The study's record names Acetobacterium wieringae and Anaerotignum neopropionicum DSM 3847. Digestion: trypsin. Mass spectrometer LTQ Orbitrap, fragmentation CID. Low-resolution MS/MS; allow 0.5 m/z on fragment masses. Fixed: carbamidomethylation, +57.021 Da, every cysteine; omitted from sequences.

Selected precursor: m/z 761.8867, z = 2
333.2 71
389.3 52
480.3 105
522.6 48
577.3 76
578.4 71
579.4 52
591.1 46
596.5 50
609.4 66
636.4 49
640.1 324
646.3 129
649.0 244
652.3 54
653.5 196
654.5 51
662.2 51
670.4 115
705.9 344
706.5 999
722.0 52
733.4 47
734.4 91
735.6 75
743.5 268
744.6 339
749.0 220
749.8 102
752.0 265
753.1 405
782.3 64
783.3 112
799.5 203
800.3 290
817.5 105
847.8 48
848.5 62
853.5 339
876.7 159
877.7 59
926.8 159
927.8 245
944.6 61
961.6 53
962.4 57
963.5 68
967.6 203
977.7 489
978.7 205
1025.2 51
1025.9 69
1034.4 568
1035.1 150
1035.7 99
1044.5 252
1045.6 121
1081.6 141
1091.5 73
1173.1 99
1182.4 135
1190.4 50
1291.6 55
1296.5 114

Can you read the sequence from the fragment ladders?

The precursor at m/z 761.8867 with charge 2+ has a neutral mass of 1521.759 Da.

y-ion ladder, read starting at the C-terminus, from H2O plus a proton (19.018):
y ion 333.2: +314.2 = maybe K/Q + W; order not shown
y ion 480.3: +147.1 = F
y ion 609.4: +129.1 = E
y ion 706.5: +97.1 = P
y ion 853.5: +147.0 = F
y ion 967.6: +114.1 = N
y ion 1081.6: +114.0 = N
y ion 1182.4: +100.8 = T
y ion 1296.5: +114.1 = N
From the last y ion to the intact peptide (MH+): 226.3 = maybe E + P, or L/I + L/I; order not shown

Take a proton (1.007) as the start and read the b series from the N-terminus:
b ion 670.4: +669.4 = residues left unassigned
b ion 817.5: +147.1 = F
b ion 1291.6: +474.1 = residues left unassigned
From the final b ion to the full peptide (MH+, water subtracted): 213.2 = maybe G + R, or N + V; order not shown

Between the cleavages of b 1291.6 and y 333.2, by the precursor mass: 101.0 = T

From these steps alone: [gap 226.3]NTNNFPEFT[gap 213.2].

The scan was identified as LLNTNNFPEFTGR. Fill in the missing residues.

Gap 226.3 -> LL (226.168)
Gap 213.2 -> GR (213.123)
The peptide's calculated mass is 1521.758 Da.

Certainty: confident
Annotated peaks: y3 = 333.2, y4 = 480.3, y5 = 609.4, y11-H2O^2 = 640.1, y11^2 = 649.0, b6-H2O = 652.3, b6-NH3 = 653.5, b6-NH3 iso1 = 654.5, b6 = 670.4, y6 = 706.5, precursor-H2O^2 = 753.1, b7-H2O = 799.5, b7-NH3 = 800.3, b7 = 817.5, y7 = 853.5, y8 = 967.6, y9 = 1081.6, y10 = 1182.4, b11 = 1291.6, y11 = 1296.5